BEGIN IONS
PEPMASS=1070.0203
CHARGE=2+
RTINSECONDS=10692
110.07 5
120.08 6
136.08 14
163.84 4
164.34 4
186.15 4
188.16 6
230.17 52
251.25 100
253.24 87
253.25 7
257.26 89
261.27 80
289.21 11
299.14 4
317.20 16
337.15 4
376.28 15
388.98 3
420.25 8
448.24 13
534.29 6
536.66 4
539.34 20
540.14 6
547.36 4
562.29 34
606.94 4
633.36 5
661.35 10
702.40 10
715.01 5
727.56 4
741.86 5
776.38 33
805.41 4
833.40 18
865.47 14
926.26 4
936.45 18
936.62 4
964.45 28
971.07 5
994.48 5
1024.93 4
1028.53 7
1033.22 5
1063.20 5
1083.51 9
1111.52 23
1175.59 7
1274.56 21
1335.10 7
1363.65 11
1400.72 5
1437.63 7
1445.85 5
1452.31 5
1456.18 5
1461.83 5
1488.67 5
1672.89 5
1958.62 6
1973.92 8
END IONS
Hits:
1. (+229.16)-SMNVDGMFYYYYK(+229.16): 99%
Mods: a TMT 6/10/11-plex tag on the N-terminus and a TMT 6/10/11-plex tag on K13; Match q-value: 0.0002; Precursor neutral mass: 2138.026 Da; Order taken from the database: none
Ions assigned:
376.28  y1
539.34  y2
702.40  y3
865.47  y4
1028.53  y5
1175.59  y6
1363.65  y8
317.20  b1
448.24  b2
562.29  b3
661.35  b4
776.38  b5
833.40  b6
964.45  b7
1111.52  b8
1274.56  b9
1437.63  b10
289.21  a1
420.25  a2
534.29  a3
633.36  a4
805.41  a6
936.45  a7
1083.51  a8
120.08  immonium F
136.08  immonium Y
230.17  intact tag

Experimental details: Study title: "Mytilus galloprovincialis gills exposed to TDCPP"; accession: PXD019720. Origin (species): Mytilus galloprovincialis. Sample details: run type: fraction series; material: gills; mixed conditions: control, solvent control (acetone) and TDCPP 10 µg/L at 7 and 28 days; extract: high pH reversed-phase peptide fraction; fraction: fraction 7. Digestion protease: trypsin. Mass spectrometer: LTQ Orbitrap Elite.